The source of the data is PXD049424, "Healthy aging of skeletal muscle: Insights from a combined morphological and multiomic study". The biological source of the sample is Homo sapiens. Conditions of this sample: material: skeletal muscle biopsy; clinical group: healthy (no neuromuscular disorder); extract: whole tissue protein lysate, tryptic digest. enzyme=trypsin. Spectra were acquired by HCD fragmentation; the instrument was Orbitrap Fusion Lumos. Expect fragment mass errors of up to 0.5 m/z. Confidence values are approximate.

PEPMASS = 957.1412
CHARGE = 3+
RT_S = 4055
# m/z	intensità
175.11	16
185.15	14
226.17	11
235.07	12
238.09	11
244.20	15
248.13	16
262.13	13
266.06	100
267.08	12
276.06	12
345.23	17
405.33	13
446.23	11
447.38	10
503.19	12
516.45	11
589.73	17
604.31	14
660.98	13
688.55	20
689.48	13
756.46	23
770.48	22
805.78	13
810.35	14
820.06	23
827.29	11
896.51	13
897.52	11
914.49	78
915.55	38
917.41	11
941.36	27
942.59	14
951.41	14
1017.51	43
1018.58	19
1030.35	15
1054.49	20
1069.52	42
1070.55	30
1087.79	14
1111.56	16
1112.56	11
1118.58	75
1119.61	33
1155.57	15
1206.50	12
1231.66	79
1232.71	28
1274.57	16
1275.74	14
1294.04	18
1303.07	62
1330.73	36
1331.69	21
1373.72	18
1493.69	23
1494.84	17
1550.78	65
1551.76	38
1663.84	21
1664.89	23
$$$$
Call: AGHPFMWNQHLGYVLTCPSNLGTGLR, probability 0.99
Formula: C129H193N37O34S2
Monoisotopic mass: 2868.3952 Da
Intensity explained: 69%
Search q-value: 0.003
Protein match: Creatine kinase M-type (CKM, P06732)
Location: 267-292
Stretches of unproven order: A1-H3, P4-W7, P18-L21, G24-L25
What each peak is:
175.11: y1
238.09: a3
248.13: b3-H2O
266.06: b3
345.23: y3
446.23: y4
503.19: y5
770.48: b13²⁺
820.06: b14²⁺
827.29: b7
896.51: y9-H2O
914.49: y9
915.55: y9 M+1
941.36: b8
951.41: parent-H2O³⁺
1017.51: y10
1018.58: y10 M+1
1069.52: b9
1118.58: y11
1119.61: y11 M+1
1206.50: b10
1231.66: y12
1232.71: y12 M+1
1303.07: y23²⁺
1330.73: y13
1331.69: y13 M+1
1493.69: y14
1494.84: y14 M+1
1550.78: y15
1551.76: y15 M+1
1663.84: y16
1664.89: y16 M+1